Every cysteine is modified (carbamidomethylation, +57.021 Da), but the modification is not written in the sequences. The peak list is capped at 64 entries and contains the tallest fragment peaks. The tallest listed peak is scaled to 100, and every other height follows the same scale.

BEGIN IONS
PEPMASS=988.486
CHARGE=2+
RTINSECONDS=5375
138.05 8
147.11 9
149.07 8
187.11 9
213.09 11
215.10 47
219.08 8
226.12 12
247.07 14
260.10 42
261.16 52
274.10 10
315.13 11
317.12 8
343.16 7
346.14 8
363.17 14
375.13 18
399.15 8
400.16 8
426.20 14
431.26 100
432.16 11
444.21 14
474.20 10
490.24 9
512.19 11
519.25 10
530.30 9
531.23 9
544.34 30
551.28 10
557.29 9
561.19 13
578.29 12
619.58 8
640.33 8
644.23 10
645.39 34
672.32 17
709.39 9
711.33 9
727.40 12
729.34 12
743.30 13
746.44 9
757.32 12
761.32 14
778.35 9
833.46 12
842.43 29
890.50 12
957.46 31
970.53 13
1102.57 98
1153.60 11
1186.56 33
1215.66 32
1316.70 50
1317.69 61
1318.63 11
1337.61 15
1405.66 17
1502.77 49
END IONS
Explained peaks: 147.11 = y1, 261.16 = y2, 431.26 = y4, 544.34 = y5, 645.39 = y6, 746.44 = y7, 833.46 = y8, 890.50 = y9, 1102.57 = y11, 1215.66 = y12, 1316.70 = y13, 1502.77 = y15, 215.10 = b2, 346.14 = b3, 474.20 = b4, 531.23 = b5, 761.32 = b7, 970.53 = y10-NH3, 743.30 = b7-H2O, 187.11 = a2, 213.09 = DP internal, 219.08 = DM-CO internal, 247.07 = DM internal, 260.10 = MQ internal, 315.13 = QGE internal, 317.12 = MQG internal, 343.16 = PGST internal, 375.13 = DMQ internal, 432.16 = DMQG internal, 444.21 = PGSTT internal, 557.29 = PGSTTL internal
Top candidate: VDMQGETIDPGSTTLGINK 99%
Modifications: none | Calculated mass: 1974.9568 Da | Share of listed intensity explained: 62% | Cleavages seen: 15 of 18 | Source protein: ADD (MEDL_12448, A0A8S3QPR8) | Residues: 186-204 | Species: Mytilus edulis

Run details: The sample under study is from Mytilus edulis. Sample details: material: digestive gland mitochondria; extract: phosphoprotein enrichment; treatment: hypoxia-reoxygenation (10 min anoxia, 15 min reoxygenation). Proteins were digested with trypsin. The mass spectrometer used for acquisition was Q Exactive.